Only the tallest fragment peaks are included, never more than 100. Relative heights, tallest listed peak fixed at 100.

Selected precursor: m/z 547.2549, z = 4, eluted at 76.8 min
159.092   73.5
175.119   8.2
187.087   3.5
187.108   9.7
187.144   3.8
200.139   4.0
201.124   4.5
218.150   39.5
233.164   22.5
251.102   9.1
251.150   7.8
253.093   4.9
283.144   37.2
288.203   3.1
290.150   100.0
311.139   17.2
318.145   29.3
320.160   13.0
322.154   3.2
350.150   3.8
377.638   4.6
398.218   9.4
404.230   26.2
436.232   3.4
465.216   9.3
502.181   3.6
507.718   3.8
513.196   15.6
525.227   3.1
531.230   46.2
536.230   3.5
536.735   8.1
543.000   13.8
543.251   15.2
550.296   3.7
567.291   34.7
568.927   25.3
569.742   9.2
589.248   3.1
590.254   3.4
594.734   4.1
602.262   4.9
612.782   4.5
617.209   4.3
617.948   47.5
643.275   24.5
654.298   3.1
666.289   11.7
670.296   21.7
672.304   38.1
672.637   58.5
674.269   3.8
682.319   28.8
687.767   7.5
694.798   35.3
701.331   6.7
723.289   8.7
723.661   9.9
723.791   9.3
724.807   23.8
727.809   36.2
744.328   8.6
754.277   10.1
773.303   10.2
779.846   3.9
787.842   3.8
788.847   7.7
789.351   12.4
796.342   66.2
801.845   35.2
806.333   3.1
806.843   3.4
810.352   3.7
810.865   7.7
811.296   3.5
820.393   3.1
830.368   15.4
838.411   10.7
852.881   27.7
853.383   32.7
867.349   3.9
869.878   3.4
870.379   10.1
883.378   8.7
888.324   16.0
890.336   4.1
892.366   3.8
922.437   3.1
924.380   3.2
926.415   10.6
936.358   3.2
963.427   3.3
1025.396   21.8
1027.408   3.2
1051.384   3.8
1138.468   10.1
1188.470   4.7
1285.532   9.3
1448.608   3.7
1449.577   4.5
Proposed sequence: [+43.0058]-KYFLHDDRDDGVDYWAK
Match confidence: 99%
Runners-up: n/a
PTMs: carbamylation on the N-terminus | Elemental formula: C99H136N26O31 | Theoretical neutral mass: 2184.9865 Da | Precursor error: +1.8 ppm | Intensity explained: 63% | Source protein: Bcl-2-associated transcription factor 1 (BCLAF1, Q9NYF8) | Position in protein: 845-861 | Protein's organism: Homo sapiens | Precursor neutral mass: 2184.990 Da | Order not shown by the fragments: R8-D10, G11-V12, A16-K17
Peak annotations: 159.092 [immonium W] | 200.139 [y2-H2O] | 201.124 [y2-NH3] | 218.150 [y2] | 251.150 [internal LH] | 253.093 [internal HD] | 283.144 [b6+++] | 311.139 [internal YF] | 318.145 [b2-NH3] | 322.154 [internal YW-CO] | 350.150 [internal YW] | 398.218 [internal FLH] | 404.230 [y3] | 465.216 [b3-NH3] | 531.230 [y13+++] | 543.000 [precursor-NH3++++] | 543.251 [precursor-NH3++++ M+1] | 567.291 [y4] | 568.927 [y14+++] | 612.782 [y10++] | 617.948 [y15+++] | 666.289 [b10-NH3++] | 670.296 [y11++] | 672.304 [y16+++] | 672.637 [y16+++ M+1] | 682.319 [y5] | 694.798 [b11-NH3++] | 727.809 [y12++] | 744.328 [b12-NH3++] | 787.842 [y13-NH3++] | 796.342 [y13++] | 801.845 [b13-NH3++] | 810.352 [b13++] | 820.393 [y7-H2O] | 830.368 [b6-NH3] | 838.411 [y7] | 852.881 [y14++] | 853.383 [y14++ M+1] | 883.378 [b14-NH3++] | 926.415 [y15++]

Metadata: The sample comes from Homo sapiens. Recorded for this sample: strain: LoVo. Enzyme used for proteolysis: trypsin. Precursor fragmentation: HCD.